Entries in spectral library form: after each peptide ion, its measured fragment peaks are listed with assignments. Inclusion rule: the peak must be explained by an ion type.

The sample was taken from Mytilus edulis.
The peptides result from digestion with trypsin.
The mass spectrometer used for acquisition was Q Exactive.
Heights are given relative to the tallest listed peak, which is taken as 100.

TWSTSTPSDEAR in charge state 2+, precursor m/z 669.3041
102.055 39 E immonium
175.118 28 y1
260.138 77 a2
288.133 14 b2
375.195 10 y3
674.306 51 y6
775.356 11 y7
862.381 25 y8
963.430 15 y9
1050.469 100 y10
Estimated confidence: 99%

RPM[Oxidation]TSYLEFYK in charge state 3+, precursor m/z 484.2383
104.053 6 M immonium
120.081 18 F immonium
129.102 17 y1-H2O
130.086 15 y1-NH3
136.076 100 Y immonium
147.113 27 y1
201.102 8 b3++
215.139 7 internal-LE-CO
243.134 16 internal-LE
249.123 9 internal-EF-CO
254.161 30 b2
277.116 7 internal-EF
286.136 6 b5-H2O++
310.176 26 y2
390.201 6 internal-LEF
401.195 8 b3
406.196 5 internal-YLE
457.244 19 y3
502.243 7 b4
525.276 8 b5-CH4SO
561.281 8 a5
568.276 12 y4-H2O
571.264 11 b9++
586.286 20 y4
589.276 21 b5
688.340 7 b6-CH4SO
699.370 18 y5
724.344 14 a6
752.338 20 b6
862.433 8 y6
Estimated confidence: 99%